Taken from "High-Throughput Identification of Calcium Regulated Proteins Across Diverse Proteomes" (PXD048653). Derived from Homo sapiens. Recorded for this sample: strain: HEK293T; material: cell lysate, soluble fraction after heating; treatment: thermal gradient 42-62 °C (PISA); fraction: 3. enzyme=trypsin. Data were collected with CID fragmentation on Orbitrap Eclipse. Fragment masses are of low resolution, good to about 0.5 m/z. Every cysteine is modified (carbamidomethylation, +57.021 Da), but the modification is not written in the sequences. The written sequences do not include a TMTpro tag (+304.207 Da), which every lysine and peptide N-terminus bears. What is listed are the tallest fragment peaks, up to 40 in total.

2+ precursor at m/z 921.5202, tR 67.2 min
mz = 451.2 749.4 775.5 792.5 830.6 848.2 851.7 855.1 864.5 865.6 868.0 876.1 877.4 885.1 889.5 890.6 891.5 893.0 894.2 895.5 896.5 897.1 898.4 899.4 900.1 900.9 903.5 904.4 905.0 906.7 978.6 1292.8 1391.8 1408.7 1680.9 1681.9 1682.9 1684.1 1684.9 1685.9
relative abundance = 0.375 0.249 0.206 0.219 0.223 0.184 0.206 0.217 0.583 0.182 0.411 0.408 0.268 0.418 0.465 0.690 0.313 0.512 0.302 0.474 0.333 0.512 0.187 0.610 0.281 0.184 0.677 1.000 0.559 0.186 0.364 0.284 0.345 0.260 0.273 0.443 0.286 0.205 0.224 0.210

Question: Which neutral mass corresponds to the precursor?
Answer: In daltons, 1841.026, from (m/z − 1.00728) × 2.

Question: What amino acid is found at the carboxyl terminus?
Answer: Lysine, i.e. K.

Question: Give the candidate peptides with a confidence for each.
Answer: ETTIDGEELVK (99%)

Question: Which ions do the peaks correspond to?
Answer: 451.2 (y1+), 792.5 (y4+), 978.6 (y6+), 1408.7 (y10+), 749.4 (b4+), 864.5 (b5+), 1292.8 (b9+), 1391.8 (b10+), 775.5 (y4-NH3+), 903.5 (b6-H2O+), 865.6 (b5+ M+1)

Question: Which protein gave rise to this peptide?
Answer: Kinesin-like protein KIF11 (KIF11, P52732), residues 247 to 257.

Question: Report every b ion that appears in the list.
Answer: b4, b5, b9 and b10.